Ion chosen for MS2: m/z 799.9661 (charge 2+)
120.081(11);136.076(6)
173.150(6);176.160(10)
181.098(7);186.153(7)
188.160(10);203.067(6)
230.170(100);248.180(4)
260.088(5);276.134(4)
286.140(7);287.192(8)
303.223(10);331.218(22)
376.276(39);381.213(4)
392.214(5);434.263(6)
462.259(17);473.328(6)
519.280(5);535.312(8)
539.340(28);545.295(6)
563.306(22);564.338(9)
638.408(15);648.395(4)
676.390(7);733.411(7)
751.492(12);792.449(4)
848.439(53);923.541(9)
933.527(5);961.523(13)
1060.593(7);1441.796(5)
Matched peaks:
- 376.276: y(1) +K[TMT6plex]
- 539.340: y(2) +Y
- 638.408: y(3) +V
- 751.492: y(4) +I
- 923.541: y(6) +GD
- 331.218: b(1) +[TMT6plex]-T
- 462.259: b(2) +M
- 563.306: b(3) +T
- 676.390: b(4) +L
- 733.411: b(5) +G
- 848.439: b(6) +D
- 961.523: b(7) +I
- 1060.593: b(8) +V
- 545.295: b(3)-H2O
- 303.223: a(1)
- 434.263: a(2)
- 535.312: a(3)
- 648.395: a(4)
- 933.527: a(7)
- 286.140: internal-LGD
- 136.076: imm Y
- 230.170: cleaved tag
Top candidate: [TMT6plex]-TMTLGDIVYK[TMT6plex]
Assignment confidence: very strong
Modified residues: a TMT 6/10/11-plex tag on the N-terminus and a TMT 6/10/11-plex tag on K10; Molecular formula: C67[13C]8H125N13[15N]2O20S; Matched intensity: 78%; Bonds covered: 9 of 9; From protein: Fatty acid-binding protein, liver (Fabp1, P12710); Order not fixed by the main ion series: none

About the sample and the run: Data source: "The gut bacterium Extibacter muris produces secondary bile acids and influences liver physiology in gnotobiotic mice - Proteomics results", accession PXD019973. The sample analysed here came from Mus musculus. Conditions of this sample: material: liver. Peptides were produced with trypsin as the protease. MS instrument: Q Exactive HF.